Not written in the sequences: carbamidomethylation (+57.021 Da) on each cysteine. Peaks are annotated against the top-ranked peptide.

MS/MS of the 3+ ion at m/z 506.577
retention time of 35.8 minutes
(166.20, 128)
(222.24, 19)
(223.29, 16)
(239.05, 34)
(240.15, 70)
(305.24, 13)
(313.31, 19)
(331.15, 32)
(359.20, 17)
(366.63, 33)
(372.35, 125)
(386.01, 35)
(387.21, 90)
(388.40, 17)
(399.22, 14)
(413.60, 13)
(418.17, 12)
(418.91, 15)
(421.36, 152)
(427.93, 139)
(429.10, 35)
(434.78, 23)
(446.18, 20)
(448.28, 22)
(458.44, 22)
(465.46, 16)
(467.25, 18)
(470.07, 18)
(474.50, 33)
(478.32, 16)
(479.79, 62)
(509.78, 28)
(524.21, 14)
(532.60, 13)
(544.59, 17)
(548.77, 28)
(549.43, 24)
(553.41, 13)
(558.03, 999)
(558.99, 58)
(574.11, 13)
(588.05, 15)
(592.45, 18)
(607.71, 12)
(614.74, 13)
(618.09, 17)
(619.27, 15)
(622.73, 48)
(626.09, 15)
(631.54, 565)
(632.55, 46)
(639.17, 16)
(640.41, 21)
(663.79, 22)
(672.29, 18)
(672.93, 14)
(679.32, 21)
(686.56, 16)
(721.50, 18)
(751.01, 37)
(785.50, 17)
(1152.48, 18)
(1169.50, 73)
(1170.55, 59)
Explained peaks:
y(2)	331.15
y(2)²⁺	166.20
y(7)²⁺	427.93
y(9)²⁺	558.03
y(9)³⁺	372.35
y(10)²⁺	631.54
y(10)³⁺	421.36
y(5)-NH3	679.32
y(9)-H2O²⁺	548.77
b(2)-H2O	239.05
b(2)-NH3	240.15
b(3)-NH3	387.21
b(10)-H2O	1169.50
b(3)-NH3+i	388.40
b(10)-H2O+i	1170.55
Call: QQFPYGTSYDRR
Estimated confidence: very strong, 99%
Alternatives: none
Modifications: none
Chemical formula: C67H96N20O21
Calculated mass: 1516.7059 Da
Cleavages seen: 4 of 11
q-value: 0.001
Protein match: AT-rich interactive domain-containing protein 1B (Arid1b, E9Q4N7)
Location: 1384-1395
Taxon: Mus musculus
Precursor neutral mass: 1516.709 Da
Stretches of unproven order: P4-Y5, G6-D10

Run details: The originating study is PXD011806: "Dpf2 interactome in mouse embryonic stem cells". Derived from Mus musculus. Conditions of this sample: strain: E14; material: embryonic stem cells; extract: formaldehyde cross-linked FLAG affinity purification eluate, all gel bands. Digestion was done with trypsin. MS2 spectra: CID, acquired on LTQ Orbitrap Velos. Fragments were measured at unit resolution, so match them within 0.5 m/z.